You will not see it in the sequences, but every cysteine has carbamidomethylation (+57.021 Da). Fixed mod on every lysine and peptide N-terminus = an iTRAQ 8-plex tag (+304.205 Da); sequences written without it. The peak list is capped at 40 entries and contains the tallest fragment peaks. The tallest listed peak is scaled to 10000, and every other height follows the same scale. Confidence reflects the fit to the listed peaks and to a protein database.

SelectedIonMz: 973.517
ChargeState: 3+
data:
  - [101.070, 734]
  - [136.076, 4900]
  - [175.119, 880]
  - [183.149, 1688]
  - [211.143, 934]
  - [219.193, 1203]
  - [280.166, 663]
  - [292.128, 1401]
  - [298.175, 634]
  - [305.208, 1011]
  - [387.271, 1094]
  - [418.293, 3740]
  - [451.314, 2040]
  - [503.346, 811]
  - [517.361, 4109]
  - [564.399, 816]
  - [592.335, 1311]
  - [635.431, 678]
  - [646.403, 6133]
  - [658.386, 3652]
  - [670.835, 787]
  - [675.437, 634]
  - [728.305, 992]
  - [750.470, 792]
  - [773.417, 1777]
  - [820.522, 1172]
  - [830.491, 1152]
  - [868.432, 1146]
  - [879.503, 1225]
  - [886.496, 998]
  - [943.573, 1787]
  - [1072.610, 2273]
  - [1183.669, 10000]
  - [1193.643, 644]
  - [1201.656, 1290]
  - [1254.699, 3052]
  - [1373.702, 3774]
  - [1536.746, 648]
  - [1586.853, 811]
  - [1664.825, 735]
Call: LVEPSLEEGDYQAPLSIDGVDVLR (99%)
Modified residues: only the fixed ones; Chemical formula: C122[13C]7H208N31[15N]O44; Matched intensity: 80%; Species: Phaeodactylum tricornutum; Order taken from the database: P4-S5, G9-D10, P14-S16, G19-D21, V22-L23
Ions assigned:
ion	m/z
y1	175.119
y3	387.271
y6	658.386
y7	773.417
y8	886.496
y11	1183.669
y11(2+)	592.335
y12	1254.699
b1	418.293
b2	517.361
b3	646.403
b5	830.491
b6	943.573
b7	1072.610
b8	1201.656
b10	1373.702
b11	1536.746
b12	1664.825
internal-PL-28	183.149
internal-PL	211.143
internal-PSL-18	280.166
internal-YQ	292.128
internal-PSL	298.175
imm Q	101.070
imm Y	136.076

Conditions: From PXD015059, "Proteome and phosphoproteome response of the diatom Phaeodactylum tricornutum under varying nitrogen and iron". The sample derives from Phaeodactylum tricornutum. Conditions of this sample: material: cells. Digestion of the proteins employed trypsin. The instrument used was LTQ Orbitrap Velos.